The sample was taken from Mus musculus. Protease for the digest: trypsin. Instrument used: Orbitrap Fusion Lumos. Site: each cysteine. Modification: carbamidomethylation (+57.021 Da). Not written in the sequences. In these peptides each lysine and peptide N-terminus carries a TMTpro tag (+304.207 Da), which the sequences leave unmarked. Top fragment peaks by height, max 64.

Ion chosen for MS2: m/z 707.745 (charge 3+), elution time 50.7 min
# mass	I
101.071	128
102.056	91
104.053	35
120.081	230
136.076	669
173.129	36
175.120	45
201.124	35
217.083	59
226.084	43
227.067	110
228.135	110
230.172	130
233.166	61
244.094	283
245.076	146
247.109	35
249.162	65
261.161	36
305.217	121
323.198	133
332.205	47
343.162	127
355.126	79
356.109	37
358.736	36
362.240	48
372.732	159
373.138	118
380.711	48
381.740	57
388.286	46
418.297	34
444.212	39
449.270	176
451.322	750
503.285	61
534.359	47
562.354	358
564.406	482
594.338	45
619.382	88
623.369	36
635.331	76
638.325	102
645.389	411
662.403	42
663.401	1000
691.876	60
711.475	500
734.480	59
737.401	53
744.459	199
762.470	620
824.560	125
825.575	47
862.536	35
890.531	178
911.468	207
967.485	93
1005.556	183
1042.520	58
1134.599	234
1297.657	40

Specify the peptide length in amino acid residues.
Length: 13 residues.

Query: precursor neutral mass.
Take the m/z, subtract 1.00728, multiply what remains by 3, and you get 2120.213 Da.

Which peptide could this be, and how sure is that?
1) GSLTVQDEYIFLK	secure, 99%

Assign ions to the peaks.
y1 (451.322), y2 (564.406), y3 (711.475), y4 (824.560), b1 (362.240), b2 (449.270), b3 (562.354), b4 (663.401), b5 (762.470), b6 (890.531), b7 (1005.556), b8 (1134.599), b9 (1297.657), b4-H2O (645.389), b5-H2O (744.459), a3 (534.359), a5 (734.480), a6 (862.536), int(SL-CO) (173.129), int(SL) (201.124), int(DE-CO) (217.083), int(DE-H2O) (227.067), int(VQ) (228.135), int(IF-CO) (233.166), int(QD) (244.094), int(DE) (245.076), int(IF) (261.161), int(VQD) (343.162), int(QDE-H2O) (355.126), int(QDE) (373.138), int(TVQD) (444.212), Q immonium (101.071), E immonium (102.056), F immonium (120.081), Y immonium (136.076), tag ion (305.217)
Another precursor seems to contribute: STTTTDMITEVGTAFSR, charge 3, m/z 708.03; its peaks: y1 (175.120), y6 (638.325), y7 (737.401), b6 (911.468), y9 (967.485)